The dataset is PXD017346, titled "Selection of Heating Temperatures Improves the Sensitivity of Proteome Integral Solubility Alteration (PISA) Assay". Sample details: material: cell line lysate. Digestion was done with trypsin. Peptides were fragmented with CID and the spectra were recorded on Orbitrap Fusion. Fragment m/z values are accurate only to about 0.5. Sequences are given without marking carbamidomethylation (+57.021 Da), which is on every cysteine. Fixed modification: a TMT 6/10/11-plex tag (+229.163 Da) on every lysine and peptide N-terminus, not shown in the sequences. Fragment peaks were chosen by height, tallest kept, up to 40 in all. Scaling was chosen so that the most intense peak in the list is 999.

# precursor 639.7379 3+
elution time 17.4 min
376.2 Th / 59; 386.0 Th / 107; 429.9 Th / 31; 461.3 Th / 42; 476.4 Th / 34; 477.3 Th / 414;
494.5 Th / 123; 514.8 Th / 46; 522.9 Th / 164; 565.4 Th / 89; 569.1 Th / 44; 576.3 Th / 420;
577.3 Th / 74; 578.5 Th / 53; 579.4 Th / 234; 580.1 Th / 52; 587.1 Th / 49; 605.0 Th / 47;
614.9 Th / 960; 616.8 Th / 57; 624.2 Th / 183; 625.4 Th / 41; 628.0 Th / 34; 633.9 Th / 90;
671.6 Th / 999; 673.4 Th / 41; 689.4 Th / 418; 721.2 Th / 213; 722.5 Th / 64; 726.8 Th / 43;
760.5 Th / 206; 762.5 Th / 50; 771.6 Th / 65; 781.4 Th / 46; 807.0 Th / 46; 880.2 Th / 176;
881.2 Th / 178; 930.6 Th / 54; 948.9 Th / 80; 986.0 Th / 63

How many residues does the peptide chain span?
The peptide has 12 residues.

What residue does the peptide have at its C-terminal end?
Lysine (K).

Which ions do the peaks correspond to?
{"376.2": "y1", "429.9": "b4++", "477.3": "y2", "494.5": "b5++", "522.9": "b6++", "576.3": "y3", "577.3": "y3 iso1", "579.4": "b7++", "614.9": "b8++", "633.9": "precursor-H2O+++", "671.6": "b9++", "689.4": "y4", "721.2": "b10++", "760.5": "y5", "762.5": "b11-H2O++", "930.6": "y7"}

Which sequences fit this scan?
KPSSEGLAIVTK (0.99)

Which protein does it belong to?
RNA-binding protein RO60 (RO60, P10155), residues 189 to 200.

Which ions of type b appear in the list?
b4, b5, b6, b7, b8, b9 and b10.